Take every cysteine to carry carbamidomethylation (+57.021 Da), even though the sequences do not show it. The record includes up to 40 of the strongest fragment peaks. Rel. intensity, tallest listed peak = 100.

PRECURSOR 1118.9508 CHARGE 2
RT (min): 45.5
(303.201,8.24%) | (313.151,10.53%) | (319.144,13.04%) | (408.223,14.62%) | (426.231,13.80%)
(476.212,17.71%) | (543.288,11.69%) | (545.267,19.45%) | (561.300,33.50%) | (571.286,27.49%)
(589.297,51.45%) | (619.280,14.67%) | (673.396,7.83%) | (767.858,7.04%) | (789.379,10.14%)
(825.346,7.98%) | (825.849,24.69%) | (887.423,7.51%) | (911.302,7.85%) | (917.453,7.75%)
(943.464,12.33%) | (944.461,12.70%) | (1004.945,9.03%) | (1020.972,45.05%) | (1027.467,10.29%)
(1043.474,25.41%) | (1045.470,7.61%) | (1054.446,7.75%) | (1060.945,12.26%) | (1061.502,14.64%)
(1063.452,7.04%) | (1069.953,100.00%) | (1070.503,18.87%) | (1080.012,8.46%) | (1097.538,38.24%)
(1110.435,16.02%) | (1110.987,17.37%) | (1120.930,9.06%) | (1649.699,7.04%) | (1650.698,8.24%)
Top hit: LEGDS[+79.9663]DVDS[+79.9663]ELEDRVDGVK (possible, 60%)
Interpreted peaks:
* 303.201 = y3
* 571.286 = y10-H2O++
* 673.396 = y6
* 911.302 = b8
* 917.453 = y8
* 1069.953 = precursor-H3PO4++
* 1110.435 = precursor-NH3++

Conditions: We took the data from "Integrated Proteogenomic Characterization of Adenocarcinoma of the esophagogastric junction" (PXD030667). Derived from Homo sapiens. Protease used: trypsin. Source instrument: autoflex.